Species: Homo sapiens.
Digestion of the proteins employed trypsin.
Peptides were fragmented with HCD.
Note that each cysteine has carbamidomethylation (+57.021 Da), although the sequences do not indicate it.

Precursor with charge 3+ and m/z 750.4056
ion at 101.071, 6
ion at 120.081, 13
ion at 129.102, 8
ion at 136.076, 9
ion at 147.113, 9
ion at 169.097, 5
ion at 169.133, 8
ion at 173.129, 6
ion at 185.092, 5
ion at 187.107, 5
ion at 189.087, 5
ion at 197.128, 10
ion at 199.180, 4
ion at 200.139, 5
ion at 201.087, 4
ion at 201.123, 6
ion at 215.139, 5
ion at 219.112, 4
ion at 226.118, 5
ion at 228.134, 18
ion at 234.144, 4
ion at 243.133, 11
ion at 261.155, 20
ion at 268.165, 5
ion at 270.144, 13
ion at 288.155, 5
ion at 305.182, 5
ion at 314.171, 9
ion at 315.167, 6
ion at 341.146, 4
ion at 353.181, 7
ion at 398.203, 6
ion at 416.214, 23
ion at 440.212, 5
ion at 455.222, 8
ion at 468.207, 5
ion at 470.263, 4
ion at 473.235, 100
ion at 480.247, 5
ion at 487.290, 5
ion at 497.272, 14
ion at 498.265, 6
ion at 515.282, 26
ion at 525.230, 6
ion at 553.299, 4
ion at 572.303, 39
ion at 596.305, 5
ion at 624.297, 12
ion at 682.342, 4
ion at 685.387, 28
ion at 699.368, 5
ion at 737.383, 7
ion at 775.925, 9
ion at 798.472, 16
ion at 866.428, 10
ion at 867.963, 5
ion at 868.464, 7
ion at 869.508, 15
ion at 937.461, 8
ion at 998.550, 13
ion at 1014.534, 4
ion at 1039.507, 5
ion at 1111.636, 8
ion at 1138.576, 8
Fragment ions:
473.235  y5
572.303  y6
685.387  y7
515.282  b5
416.214  b4
261.155  y3
228.134  internal-VQ
798.472  y8
869.508  y9
497.272  b5-H2O
270.144  b3-H2O
998.550  y10
243.133  internal-IE
197.128  internal-VP
775.925  y16++
147.113  y1
314.171  internal-IEA
169.133  internal-VP-CO
1138.576  b12
129.102  y1-H2O
455.222  y5-H2O
1111.636  y11
868.464  y18++ 13C
353.181  internal-PSPA
101.071  imm Q
398.203  b4-H2O
315.167  internal-SVQ
525.230  internal-PSPAN(deam)G
1039.507  b11
215.139  internal-IE-CO
189.087  b2
200.139  internal-VQ-CO
440.212  internal-PAN(deam)GV
487.290  a5
699.368  b7
288.155  b3
867.963  y18++
468.207  internal-PSPAN(deam)
185.092  internal-PS
169.097  internal-PA
187.107  y2-NH3
682.342  b7-NH3
201.087  internal-EA
553.299  internal-PAN(deam)GVI
341.146  internal-PAN(deam)G
Top hit: TSVQVPSPAN(deam)GVIEALLVPDGGK
P(correct): 99%
Modifications: deamidation on N10; Molecular formula: C99H165N25O34; Precursor mass error: -0.0 ppm; Measured neutral mass: 2248.195 Da; Order not fixed by the main ion series: T1-S2, P6-S7, P8-G11, P19-D20